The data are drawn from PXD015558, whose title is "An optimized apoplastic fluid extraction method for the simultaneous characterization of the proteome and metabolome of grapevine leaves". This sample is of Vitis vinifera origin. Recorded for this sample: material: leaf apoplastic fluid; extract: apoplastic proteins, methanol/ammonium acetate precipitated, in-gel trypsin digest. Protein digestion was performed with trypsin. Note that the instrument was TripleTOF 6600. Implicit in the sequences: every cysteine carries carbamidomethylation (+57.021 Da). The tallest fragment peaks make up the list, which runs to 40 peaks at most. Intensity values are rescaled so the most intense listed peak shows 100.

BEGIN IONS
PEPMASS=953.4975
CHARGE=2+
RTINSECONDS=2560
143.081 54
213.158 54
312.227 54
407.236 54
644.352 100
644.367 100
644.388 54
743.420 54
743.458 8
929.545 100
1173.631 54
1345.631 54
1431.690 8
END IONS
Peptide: VLVYSGDQDSVVPLTGTR [probable]
Modifications: none | Theoretical neutral mass: 1904.9844 Da | Measured neutral mass: 1904.980 Da
Peaks accounted for:
* 644.37 = y6
* 743.46 = y7
* 929.55 = y9
* 644.35 = y12++
* 1431.69 = y14
* 213.16 = b2
* 312.23 = b3